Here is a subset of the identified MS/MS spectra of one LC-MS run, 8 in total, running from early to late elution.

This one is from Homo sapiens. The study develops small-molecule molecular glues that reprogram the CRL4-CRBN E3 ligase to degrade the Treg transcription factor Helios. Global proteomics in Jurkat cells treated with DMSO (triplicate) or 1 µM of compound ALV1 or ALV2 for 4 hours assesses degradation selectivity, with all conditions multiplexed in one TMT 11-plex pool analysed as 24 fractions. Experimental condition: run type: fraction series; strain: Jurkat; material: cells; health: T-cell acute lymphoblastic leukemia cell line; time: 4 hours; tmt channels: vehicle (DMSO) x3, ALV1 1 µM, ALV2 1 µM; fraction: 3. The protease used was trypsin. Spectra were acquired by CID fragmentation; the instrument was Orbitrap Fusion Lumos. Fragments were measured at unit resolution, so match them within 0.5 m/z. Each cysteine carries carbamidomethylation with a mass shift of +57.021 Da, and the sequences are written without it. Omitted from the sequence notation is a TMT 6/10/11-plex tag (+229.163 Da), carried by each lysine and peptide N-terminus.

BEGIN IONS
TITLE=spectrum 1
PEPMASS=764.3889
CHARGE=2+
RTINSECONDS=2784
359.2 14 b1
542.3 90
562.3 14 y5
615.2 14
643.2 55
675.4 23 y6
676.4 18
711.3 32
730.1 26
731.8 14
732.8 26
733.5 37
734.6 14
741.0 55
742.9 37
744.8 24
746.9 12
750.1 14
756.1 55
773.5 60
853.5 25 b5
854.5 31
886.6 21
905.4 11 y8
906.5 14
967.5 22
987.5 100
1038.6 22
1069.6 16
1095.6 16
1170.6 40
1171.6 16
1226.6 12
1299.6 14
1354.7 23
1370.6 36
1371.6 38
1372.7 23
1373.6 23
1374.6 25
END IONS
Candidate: ETYTEIAGMQR (90%)
Calculated monoisotopic mass: 1526.7602 Da; Intensity explained: 8%; Protein: Intermembrane lipid transfer protein VPS13B (VPS13B, Q7Z7G8); Taxon: Homo sapiens

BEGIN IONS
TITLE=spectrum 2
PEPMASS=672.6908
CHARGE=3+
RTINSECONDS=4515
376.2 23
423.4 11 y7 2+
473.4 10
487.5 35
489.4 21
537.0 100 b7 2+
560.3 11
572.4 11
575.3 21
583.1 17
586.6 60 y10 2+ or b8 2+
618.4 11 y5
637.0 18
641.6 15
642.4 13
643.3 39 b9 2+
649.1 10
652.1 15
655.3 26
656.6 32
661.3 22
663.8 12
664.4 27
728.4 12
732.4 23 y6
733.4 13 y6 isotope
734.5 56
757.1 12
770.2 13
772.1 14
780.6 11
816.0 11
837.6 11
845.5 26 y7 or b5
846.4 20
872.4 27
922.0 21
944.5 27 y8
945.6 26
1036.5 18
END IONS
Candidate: M[Oxidation]QPDQQVVINCAIVR (90%)
Calculated monoisotopic mass: 2015.0495 Da; Intensity explained: 34%; Protein: Vasodilator-stimulated phosphoprotein (VASP, P50552); Taxon: Homo sapiens

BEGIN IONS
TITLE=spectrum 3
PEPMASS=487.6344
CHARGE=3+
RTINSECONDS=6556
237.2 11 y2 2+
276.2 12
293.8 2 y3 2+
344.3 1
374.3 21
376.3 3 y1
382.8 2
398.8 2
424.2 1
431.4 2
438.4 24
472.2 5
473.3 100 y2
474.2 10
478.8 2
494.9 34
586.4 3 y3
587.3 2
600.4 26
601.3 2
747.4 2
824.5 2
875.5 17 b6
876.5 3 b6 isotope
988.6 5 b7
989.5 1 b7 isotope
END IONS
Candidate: MLLSSNIPK (99%)
Calculated monoisotopic mass: 1459.8838 Da; Intensity explained: 49%

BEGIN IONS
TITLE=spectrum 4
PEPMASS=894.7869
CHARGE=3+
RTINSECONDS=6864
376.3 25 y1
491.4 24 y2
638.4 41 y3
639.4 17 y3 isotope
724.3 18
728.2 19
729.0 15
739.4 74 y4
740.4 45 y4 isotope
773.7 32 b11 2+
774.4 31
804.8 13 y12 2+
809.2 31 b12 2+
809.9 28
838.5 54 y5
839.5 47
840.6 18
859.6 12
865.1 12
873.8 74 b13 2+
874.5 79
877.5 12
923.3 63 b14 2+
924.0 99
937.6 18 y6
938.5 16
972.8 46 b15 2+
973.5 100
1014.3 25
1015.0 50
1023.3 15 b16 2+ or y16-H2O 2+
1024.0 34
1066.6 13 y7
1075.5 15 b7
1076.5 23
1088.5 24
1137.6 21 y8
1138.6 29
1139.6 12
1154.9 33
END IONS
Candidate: YINHSCAPNCVAEVVTFDK (99%)
Calculated monoisotopic mass: 2681.3347 Da; Intensity explained: 46%; Protein: Histone-lysine N-methyltransferase 2D (KMT2D, O14686); Taxon: Homo sapiens

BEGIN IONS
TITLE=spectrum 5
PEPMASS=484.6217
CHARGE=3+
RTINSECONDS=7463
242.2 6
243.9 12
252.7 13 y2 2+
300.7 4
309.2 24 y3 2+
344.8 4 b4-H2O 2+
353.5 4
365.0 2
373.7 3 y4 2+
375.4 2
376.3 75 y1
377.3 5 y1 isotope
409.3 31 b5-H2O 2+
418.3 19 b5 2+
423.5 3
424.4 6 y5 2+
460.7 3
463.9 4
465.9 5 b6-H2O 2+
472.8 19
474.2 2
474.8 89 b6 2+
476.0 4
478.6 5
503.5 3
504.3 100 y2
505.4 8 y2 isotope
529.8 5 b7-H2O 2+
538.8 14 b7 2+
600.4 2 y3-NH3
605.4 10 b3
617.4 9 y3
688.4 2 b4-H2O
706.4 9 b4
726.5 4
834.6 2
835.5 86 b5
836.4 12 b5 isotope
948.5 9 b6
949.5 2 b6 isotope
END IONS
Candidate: DLFTELQK (99%)
Calculated monoisotopic mass: 1450.8437 Da; Intensity explained: 87%; Protein: Integrin alpha-L (ITGAL, P20701); Taxon: Homo sapiens

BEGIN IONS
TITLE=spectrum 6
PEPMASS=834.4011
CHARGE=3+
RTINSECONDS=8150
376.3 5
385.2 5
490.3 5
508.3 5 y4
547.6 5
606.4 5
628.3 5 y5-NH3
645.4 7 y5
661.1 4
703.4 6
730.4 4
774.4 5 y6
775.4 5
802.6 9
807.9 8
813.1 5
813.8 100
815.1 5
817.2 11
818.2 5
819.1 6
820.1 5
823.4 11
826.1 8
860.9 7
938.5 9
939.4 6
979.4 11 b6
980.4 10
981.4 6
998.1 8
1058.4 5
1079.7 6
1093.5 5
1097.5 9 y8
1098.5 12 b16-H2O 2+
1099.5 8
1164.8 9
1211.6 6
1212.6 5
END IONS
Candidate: M[Oxidation]WTADEIAQLCYEHYGIR (90%)
Calculated monoisotopic mass: 2500.1718 Da; Intensity explained: 15%; Protein: tRNA-specific adenosine deaminase 1 (ADAT1, Q9BUB4); Taxon: Homo sapiens

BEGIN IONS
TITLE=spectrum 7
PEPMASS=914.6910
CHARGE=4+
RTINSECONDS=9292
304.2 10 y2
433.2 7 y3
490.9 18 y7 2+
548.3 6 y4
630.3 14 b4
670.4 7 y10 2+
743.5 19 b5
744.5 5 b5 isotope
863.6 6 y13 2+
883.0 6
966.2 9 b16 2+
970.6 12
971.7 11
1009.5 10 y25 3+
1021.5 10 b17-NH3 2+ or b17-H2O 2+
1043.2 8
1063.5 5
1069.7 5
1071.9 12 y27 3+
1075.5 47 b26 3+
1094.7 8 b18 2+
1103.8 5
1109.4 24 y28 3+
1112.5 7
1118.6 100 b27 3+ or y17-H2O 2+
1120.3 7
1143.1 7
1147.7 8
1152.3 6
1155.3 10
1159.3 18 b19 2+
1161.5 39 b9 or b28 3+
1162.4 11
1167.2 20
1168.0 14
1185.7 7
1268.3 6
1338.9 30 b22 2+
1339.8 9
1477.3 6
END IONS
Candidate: TLGEIPTYGLAGNREEQEELMDFERDEER (90%)
Calculated monoisotopic mass: 3654.7311 Da; Intensity explained: 70%; Protein: U4/U6.U5 tri-snRNP-associated protein 1 (SART1, O43290); Taxon: Homo sapiens

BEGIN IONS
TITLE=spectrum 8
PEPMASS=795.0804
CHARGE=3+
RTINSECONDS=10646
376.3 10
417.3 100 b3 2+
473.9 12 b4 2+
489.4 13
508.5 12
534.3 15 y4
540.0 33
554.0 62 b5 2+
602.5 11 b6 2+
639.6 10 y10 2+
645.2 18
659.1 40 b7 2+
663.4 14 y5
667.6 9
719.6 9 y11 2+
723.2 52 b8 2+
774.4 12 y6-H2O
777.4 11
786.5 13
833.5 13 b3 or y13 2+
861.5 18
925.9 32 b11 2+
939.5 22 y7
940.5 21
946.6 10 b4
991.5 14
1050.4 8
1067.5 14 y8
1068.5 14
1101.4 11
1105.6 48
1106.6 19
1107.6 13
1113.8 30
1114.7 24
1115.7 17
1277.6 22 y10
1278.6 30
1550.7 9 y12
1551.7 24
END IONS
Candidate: KMDICPLQFEEMIDR (99%)
Calculated monoisotopic mass: 2382.2151 Da; Intensity explained: 53%; Protein: Enhancer of polycomb homolog 1 (EPC1, Q9H2F5); Taxon: Homo sapiens